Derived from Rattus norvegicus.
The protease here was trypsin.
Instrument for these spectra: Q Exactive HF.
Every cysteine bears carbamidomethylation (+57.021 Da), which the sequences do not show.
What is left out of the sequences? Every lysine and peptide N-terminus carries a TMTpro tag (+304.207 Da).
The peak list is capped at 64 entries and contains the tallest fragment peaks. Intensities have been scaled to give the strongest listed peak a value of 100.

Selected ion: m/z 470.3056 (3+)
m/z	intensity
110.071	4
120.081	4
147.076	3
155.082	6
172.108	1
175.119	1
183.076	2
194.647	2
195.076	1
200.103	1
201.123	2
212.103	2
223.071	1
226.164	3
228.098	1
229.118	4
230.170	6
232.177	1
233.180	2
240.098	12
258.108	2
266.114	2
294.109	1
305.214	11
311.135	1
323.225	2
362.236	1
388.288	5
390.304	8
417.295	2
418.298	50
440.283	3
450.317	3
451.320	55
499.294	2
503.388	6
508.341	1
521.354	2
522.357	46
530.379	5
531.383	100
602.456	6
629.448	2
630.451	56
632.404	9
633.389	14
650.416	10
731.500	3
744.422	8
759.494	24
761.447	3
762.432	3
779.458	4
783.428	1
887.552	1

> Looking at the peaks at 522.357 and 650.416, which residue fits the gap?
Gap: 128.059 | Match: glutamine (Q) | Residue mass: 128.059

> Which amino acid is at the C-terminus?
Lysine, symbol K.

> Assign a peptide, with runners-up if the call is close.
LLVEQAK
Conf.: 0.99
Not ruled out: n/a

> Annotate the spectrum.
531.383 b2; 630.451 b3; 451.320 y1; 418.298 b1; 522.357 y2; 759.494 b4; 633.389 y3-NH3; 240.098 internal-EQ-H2O; 305.214 whole tag; 650.416 y3; 632.404 y3-H2O; 390.304 a1; 602.456 a3; 503.388 a2; 779.458 y4; 229.118 internal-VE; 761.447 y4-H2O; 226.164 y1++; 731.500 a4; 762.432 y4-NH3; 258.108 internal-EQ; 201.123 internal-VE-CO; 172.108 internal-QA-CO; 887.552 b5; 200.103 internal-QA

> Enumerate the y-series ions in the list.
y1, y2, y3 and y4.

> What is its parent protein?
Dual E2 ubiquitin-conjugating enzyme/E3 ubiquitin-protein ligase BIRC6 (Birc6, A0A0G2JZ53), residues 2361 to 2367.

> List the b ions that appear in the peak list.
b1, b2, b3, b4 and b5.

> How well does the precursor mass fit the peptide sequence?
The m/z should be 470.3055 in theory, so the error is +0.2 ppm.